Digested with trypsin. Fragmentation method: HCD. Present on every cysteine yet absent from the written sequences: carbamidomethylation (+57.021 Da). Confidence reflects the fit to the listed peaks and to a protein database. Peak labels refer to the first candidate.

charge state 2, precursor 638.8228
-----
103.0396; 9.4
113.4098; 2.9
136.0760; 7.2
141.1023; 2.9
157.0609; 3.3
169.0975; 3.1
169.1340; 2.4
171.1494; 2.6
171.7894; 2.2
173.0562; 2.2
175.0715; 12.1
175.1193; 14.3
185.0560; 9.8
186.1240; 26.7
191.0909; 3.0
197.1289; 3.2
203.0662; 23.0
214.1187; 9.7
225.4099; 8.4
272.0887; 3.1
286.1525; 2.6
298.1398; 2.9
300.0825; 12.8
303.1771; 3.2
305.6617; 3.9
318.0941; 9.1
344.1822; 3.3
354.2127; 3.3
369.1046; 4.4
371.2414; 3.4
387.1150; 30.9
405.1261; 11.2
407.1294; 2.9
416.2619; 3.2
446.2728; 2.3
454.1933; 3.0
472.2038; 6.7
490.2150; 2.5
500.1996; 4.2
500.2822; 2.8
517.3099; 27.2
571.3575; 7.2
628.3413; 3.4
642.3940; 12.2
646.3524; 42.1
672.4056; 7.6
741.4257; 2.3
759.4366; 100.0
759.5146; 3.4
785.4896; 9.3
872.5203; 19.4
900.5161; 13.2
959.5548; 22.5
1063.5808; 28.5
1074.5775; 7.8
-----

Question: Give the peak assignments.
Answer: 175.1193 y1 +R, 303.1771 y2 +Q, 416.2619 y3 +L, 517.3099 y4 +T, 646.3524 y5 +E, 759.4366 y6 +L, 872.5203 y7 +I, 959.5548 y8 +S, 1074.5775 y9 +D, 203.0662 b2 +DS, 318.0941 b3 +D, 405.1261 b4 +S, 286.1525 y2-NH3, 500.2822 y4-NH3, 628.3413 y5-H2O, 741.4257 y6-H2O, 185.0560 b2-H2O, 300.0825 b3-H2O, 387.1150 b4-H2O, 500.1996 b5-H2O, 175.0715 a2, 344.1822 int. LET

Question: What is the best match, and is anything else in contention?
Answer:
1. DSDSILETLQR: high, 99%

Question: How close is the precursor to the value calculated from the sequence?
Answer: theoretical_mz=638.8226; error=+0.3 ppm.

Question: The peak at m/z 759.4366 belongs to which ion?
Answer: The ion at m/z 759.4366 is y6, corresponding to the last 6 residues (LETLQR), charge 1+.

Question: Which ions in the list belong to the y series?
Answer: y1, y2, y3, y4, y5, y6, y7, y8 and y9.

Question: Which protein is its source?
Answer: NADH dehydrogenase [ubiquinone] flavoprotein 2, mitochondrial (Ndufv2, Q9D6J6), residues 143 to 153.